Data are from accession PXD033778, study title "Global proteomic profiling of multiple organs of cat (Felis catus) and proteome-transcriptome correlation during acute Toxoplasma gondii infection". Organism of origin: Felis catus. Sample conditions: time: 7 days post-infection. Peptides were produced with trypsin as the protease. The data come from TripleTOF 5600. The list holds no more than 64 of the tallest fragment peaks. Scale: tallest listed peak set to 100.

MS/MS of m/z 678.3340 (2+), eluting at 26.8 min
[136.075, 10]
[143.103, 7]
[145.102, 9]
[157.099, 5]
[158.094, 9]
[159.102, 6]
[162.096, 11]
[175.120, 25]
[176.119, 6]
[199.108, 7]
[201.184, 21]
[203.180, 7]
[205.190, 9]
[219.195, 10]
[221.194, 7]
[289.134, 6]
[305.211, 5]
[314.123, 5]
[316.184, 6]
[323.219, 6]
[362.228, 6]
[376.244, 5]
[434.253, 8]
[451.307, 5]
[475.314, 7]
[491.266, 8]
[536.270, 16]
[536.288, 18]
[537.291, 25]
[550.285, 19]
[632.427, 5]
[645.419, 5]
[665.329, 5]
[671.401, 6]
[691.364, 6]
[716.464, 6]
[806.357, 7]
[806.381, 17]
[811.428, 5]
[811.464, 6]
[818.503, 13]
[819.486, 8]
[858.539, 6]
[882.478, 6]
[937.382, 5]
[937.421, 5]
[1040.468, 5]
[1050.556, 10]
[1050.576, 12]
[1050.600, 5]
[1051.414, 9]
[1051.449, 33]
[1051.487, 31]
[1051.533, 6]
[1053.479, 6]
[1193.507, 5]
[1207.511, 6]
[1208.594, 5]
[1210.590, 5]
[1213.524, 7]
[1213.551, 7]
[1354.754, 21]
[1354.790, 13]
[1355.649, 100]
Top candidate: [iTRAQ8plex]-GEAEDMLMR
Chance of being right: 0.90
Competing matches: none in contention
Modified residues: an iTRAQ 8-plex tag on the N-terminus; Chemical formula: C48[13C]7H94N15[15N]O19S2; Bond coverage: 5 of 8; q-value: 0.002; Source protein: Phosphoinositide phospholipase C (PLCG2, A0ABI7WHM1); Measured neutral mass: 1354.653 Da
Marked peaks: 175.12: y1, 550.29: y4, 362.23: b1, 691.36: b4, 806.38: b5, 937.42: b6, 158.09: y1-NH3, 289.13: y2-NH3, 305.21: whole tag